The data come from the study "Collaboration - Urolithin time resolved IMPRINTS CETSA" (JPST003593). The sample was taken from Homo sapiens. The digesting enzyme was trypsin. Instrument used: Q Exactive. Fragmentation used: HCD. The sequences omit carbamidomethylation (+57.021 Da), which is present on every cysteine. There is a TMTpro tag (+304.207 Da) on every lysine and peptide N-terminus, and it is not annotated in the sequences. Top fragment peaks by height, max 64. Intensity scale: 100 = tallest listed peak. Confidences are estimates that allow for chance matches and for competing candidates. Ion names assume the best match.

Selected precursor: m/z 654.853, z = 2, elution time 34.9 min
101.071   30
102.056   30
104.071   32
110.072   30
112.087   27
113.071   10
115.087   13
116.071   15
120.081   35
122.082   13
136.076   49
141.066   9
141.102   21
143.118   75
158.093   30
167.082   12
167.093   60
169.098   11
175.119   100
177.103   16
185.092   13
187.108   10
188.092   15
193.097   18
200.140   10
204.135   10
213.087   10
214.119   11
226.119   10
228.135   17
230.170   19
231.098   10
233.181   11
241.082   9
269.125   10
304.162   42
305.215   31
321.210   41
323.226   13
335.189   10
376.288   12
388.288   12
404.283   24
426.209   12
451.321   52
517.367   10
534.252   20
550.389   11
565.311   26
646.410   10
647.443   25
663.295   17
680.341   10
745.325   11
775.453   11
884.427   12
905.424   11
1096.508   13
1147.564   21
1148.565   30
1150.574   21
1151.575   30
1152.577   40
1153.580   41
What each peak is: [(102.056, "E immonium"), (112.087, "R-NH3 immonium"), (158.093, "y1-NH3"), (175.119, "y1"), (304.162, "y2"), (305.215, "intact tag"), (376.288, "a1"), (404.283, "b1"), (517.367, "b2"), (534.252, "y4"), (646.410, "b3"), (663.295, "y5"), (775.453, "b4"), (905.424, "y7")]
Assignment: VIEETEER (confidence 0.98)
Modifications: only the fixed ones
Intensity explained: 26%
Protein: Epiplakin (EPPK1, P58107)
Neutral mass: 1307.691 Da